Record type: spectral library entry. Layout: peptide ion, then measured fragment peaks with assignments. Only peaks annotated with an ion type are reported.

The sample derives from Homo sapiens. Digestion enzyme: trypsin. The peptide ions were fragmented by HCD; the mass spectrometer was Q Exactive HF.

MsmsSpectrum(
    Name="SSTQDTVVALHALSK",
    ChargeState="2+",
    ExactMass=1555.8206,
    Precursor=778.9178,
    mz=np.array([129.103,130.087,147.113,175.071,212.103,230.114,234.145,244.094,258.108,322.187,327.129,345.140,347.228,393.223,418.266,555.325,668.411,739.448,838.513,937.584,1038.631,1135.648,1153.658,1281.707]),
    h=np.array([30,13,18,16,25,41,31,18,24,21,21,31,17,13,31,53,26,69,100,45,46,11,62,10]),
    annotation=["y1-H2O","y1-NH3","y1","b2","int TQ-H2O","int TQ","y2","int QD","b3-H2O","int ALH","int TQD-H2O","int TQD","y3","int ALHA","y4","y5","y6","y7","y8","y9","y10","y11-H2O","y11","y12"]
)
Match probability: 99%

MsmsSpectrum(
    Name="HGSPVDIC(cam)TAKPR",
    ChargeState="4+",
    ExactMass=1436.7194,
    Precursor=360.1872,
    mz=np.array([133.043,167.093,175.119,195.088,201.123,229.118,255.145,262.086,264.109,272.172,282.120,357.691,366.695,379.172,389.151,400.266,423.238,460.228,471.304,480.750,555.323,572.351,714.372,715.354,732.382]),
    h=np.array([21,5,10,54,100,11,11,6,14,31,97,3,27,18,2,15,2,5,32,11,2,50,2,7,74]),
    annotation=["immonium C(cam)","a2","y1","b2","int DI-CO","int DI","y2-NH3","int C(cam)T","b3-H2O","y2","b3","y6-H2O 2+","y6 2+","b4","int DIC(cam)","y3","y7 2+","b5-H2O","y4","y8 2+","y5-NH3","y5","y6-H2O","y6-NH3","y6"]
)
Match probability: 99%

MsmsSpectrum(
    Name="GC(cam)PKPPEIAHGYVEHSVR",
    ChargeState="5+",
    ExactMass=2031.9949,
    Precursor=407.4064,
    mz=np.array([136.076,175.119,190.064,218.060,249.642,340.187,361.220,498.278,508.277,542.269,627.322,726.389,747.377,889.451,946.475,1083.530]),
    h=np.array([46,41,30,43,24,19,54,70,24,29,65,55,51,22,100,28]),
    annotation=["immonium Y","y1","a2","b2","y4 2+","int PEI","y3","y4","int PPEIA","y9 2+","y5","y6","y13 2+","y7","y8","y9"]
)
Match probability: 99%